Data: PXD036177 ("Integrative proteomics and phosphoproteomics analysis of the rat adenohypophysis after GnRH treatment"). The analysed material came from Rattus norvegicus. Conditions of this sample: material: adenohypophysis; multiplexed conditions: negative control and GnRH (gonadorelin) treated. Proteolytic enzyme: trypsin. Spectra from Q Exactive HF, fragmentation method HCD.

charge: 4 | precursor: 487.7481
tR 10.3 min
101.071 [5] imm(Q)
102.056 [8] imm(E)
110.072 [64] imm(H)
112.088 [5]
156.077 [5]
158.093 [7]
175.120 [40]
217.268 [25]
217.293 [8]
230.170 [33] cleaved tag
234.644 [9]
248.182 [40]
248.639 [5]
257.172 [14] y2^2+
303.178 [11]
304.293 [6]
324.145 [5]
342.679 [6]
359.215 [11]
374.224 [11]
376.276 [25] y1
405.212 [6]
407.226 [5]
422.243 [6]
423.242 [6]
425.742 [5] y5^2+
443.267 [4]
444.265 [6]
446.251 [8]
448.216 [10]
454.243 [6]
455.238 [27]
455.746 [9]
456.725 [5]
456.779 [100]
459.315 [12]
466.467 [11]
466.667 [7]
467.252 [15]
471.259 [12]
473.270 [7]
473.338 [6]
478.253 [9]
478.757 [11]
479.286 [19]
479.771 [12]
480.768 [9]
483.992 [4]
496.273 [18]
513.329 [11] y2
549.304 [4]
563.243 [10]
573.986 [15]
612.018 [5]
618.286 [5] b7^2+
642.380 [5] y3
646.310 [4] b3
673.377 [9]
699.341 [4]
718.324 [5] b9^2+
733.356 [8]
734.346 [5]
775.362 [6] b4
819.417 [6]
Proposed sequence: (+229.16)-C(+57.02)QQEHWHAEHK(+229.16), confident
Modifications: a TMT 6/10/11-plex tag on the N-terminus, carbamidomethylation on C1 and a TMT 6/10/11-plex tag on K11
Formula: C79[13C]8H128N24[15N]2O23S
Theoretical neutral mass: 1946.9575 Da
Share of listed intensity explained: 24%
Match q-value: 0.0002
From protein: Zinc finger MYND domain-containing protein 11 (Zmynd11, F7FKH2)
Position in protein: 641-651
Organism: Rattus norvegicus
Observed mass: 1946.963 Da